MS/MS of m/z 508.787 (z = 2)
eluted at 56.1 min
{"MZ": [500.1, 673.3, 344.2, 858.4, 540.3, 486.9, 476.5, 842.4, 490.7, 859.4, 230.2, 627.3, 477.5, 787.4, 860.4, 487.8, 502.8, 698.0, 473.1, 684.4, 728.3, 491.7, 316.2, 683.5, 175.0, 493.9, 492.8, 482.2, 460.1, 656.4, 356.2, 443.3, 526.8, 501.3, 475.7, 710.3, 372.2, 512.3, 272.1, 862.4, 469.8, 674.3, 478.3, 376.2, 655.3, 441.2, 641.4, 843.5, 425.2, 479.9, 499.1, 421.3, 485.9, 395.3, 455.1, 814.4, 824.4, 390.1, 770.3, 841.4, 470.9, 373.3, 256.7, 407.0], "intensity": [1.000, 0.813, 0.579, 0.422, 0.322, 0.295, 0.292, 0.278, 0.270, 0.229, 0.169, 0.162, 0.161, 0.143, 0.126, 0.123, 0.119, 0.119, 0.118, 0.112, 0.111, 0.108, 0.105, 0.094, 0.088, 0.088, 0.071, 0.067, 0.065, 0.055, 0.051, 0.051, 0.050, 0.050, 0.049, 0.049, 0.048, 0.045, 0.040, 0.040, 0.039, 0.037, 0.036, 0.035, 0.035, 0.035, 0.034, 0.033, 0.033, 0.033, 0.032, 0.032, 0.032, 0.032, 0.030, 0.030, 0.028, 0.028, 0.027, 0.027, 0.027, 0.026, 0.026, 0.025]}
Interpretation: [+229.1629]-NPVSTNR
Probability: 0.99
Mods: a TMT 6/10/11-plex tag on the N-terminus; Chemical formula: C39[13C]4H74N13[15N]O14; Matched intensity: 52%; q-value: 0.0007; Protein: RNA helicase (Mov10, A6K3P8); Protein's organism: Rattus norvegicus; Order not shown by the fragments: none
Fragment ions:
m/z 175.0: y1
m/z 230.2: y4-H2O²⁺
m/z 272.1: y2-NH3
m/z 316.2: a1
m/z 344.2: b1
m/z 372.2: y3-H2O
m/z 390.1: y3
m/z 441.2: b2
m/z 500.1: parent-H2O²⁺
m/z 512.3: a3
m/z 540.3: b3
m/z 627.3: b4
m/z 655.3: y6-H2O
m/z 656.4: y6-NH3
m/z 673.3: y6
m/z 674.3: y6 isotope
m/z 710.3: b5-H2O
m/z 728.3: b5
m/z 814.4: a6
m/z 824.4: b6-H2O
m/z 842.4: b6
m/z 843.5: b6 isotope

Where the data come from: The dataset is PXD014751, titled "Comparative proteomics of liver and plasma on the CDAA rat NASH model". Origin (species): Rattus norvegicus. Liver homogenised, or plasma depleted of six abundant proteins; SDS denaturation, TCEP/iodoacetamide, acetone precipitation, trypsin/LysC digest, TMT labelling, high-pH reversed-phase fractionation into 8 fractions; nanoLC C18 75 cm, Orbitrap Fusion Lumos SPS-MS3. The sample: strain: Han Wistar (RjHan:WI); time: 12 weeks on diet; diet: CDAA and CSAA animals mixed in one TMT plex. For digestion, trypsin was used. Instrument used: Orbitrap Fusion Lumos. Fragmentation used: CID. Fragments were measured at unit resolution, so match them within 0.5 m/z.